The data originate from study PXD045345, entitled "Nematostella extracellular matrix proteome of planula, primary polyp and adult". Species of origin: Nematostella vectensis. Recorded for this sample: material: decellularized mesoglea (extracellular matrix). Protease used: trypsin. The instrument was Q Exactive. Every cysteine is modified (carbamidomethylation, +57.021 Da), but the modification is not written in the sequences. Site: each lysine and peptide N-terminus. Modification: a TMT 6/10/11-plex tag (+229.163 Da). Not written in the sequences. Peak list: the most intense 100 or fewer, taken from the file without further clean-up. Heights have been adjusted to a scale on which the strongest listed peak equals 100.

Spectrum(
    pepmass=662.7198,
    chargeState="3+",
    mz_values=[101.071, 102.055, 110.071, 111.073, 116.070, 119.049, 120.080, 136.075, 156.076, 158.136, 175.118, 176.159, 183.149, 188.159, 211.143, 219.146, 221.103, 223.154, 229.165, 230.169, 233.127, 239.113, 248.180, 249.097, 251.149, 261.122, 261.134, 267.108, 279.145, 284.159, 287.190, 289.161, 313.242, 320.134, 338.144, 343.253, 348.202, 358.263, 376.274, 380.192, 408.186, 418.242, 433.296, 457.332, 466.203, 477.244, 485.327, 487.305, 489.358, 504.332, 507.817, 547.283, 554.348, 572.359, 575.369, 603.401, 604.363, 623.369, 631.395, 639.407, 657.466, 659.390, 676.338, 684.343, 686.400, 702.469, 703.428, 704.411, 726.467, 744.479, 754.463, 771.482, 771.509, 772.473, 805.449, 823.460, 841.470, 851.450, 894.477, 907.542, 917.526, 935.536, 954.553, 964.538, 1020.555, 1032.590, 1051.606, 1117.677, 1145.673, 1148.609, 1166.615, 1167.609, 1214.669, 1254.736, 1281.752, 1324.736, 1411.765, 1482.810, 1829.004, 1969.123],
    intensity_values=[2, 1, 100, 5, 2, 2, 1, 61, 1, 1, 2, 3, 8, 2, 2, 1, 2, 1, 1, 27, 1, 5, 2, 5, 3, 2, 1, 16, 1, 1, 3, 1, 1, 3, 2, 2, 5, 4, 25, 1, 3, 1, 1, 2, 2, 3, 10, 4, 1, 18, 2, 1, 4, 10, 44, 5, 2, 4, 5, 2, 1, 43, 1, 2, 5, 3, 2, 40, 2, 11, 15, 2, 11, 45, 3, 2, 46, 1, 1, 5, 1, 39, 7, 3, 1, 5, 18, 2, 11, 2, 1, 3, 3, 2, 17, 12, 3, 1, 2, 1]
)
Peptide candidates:
1. GVVSSIYPLHEAQK, probability 99%
PTMs: only the fixed ones
Molecular formula: C85[13C]8H150N20[15N]2O25
Calculated mass: 1985.1352 Da
Error: +1.2 ppm
Bonds covered: 12 of 13
Neutral mass: 1985.138 Da
Order not shown by the fragments: none
Fragment annotation: 101.071 is imm Q, 102.055 is imm E, 110.071 is imm H, 111.073 is imm H iso1, 136.075 is imm Y, 183.149 is int PL-CO, 211.143 is int PL, 223.154 is int LH-CO, 230.169 is whole tag, 233.127 is int YP-CO, 239.113 is int HE-CO, 249.097 is int HE-H2O, 251.149 is int LH, 261.122 is int YP, 267.108 is int HE, 287.190 is b1, 320.134 is int HEA-H2O, 338.144 is int HEA, 348.202 is int PLH, 358.263 is a2, 376.274 is y1, 380.192 is int LHE, 457.332 is a3, 466.203 is int HEAQ, 477.244 is int PLHE, 485.327 is b3, 487.305 is y2-NH3, 504.332 is y2, 554.348 is b4-H2O, 572.359 is b4, 575.369 is y3, 631.395 is a5, 659.390 is b5, 676.338 is int PLHEAQ, 686.400 is y4-H2O, 704.411 is y4, 744.479 is a6, 754.463 is b6-H2O, 772.473 is b6, 823.460 is y5-H2O, 841.470 is y5, 907.542 is a7, 917.526 is b7-H2O, 935.536 is b7, 954.553 is y6, 1032.590 is b8, 1051.606 is y7, 1117.677 is a9, 1145.673 is b9, 1214.669 is y8, 1411.765 is b11, 1482.810 is b12